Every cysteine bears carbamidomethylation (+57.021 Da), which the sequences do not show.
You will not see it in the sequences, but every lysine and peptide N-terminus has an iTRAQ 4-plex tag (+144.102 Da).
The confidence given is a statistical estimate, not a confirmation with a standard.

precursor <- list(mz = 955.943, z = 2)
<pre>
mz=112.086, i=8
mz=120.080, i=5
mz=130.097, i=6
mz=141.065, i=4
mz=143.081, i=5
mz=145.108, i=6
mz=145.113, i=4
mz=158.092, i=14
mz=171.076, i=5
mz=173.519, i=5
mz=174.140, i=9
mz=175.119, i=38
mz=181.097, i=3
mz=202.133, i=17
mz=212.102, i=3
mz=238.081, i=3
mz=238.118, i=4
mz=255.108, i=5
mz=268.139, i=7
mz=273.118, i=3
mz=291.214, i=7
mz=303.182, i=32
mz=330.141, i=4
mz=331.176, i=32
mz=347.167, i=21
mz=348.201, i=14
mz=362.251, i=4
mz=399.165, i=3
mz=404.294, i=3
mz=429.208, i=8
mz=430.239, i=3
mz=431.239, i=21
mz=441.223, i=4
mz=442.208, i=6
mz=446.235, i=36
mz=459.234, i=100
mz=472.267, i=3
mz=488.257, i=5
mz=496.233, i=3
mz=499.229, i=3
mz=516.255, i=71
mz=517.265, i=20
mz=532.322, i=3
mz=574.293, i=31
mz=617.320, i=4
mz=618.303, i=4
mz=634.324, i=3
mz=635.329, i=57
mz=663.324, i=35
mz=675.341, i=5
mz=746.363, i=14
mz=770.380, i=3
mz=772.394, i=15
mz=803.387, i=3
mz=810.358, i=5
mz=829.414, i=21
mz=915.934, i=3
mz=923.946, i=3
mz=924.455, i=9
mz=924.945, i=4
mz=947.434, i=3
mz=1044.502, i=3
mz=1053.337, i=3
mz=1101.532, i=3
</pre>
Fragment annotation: {"y1 +R": 175.119, "y3 +GD": 347.167, "y4 +V": 446.235, "y5 +A": 517.265, "y6 +G": 574.293, "y7 +T": 675.341, "y8 +P": 772.394, "y9 +G": 829.414, "y11 +NT": 1044.502, "y12 +G": 1101.532, "b1 +G": 202.133, "b2 +E": 331.176, "b3 +Q": 459.234, "b4 +G": 516.255, "b5 +F": 663.324, "b6 +M[+15.9949]": 810.358, "y1-NH3": 158.092, "y2-NH3": 273.118, "y3-NH3": 330.141, "y4-NH3": 429.208, "b3-H2O": 441.223, "b3-NH3": 442.208, "b4-NH3": 499.229, "b6-CH4SO": 746.363, "a2": 303.182, "a3": 431.239, "a4": 488.257, "a5": 635.329, "precursor-CH4SO++": 923.946, "precursor-NH3++": 947.434, "immonium R-NH3": 112.086, "immonium F": 120.080, "cleaved tag": 145.108}
Candidate: GEQGFM[+15.9949]GNTGPTGAVGDR
Conf.: almost certain, 99%
Molecular formula: C75[13C]3H123N24[15N]O29S
Calculated mass: 1909.8710 Da
Bond coverage: 15 of 17
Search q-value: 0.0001
Taxon: Homo sapiens

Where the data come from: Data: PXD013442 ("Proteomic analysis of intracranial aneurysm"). Sample: Homo sapiens. Experimental condition: material: brain vessel tissue; groups in itraq mix: control and three intracranial aneurysm subgroups (pooled). Digest: trypsin. Peptides were fragmented with HCD and the spectra were recorded on LTQ Orbitrap.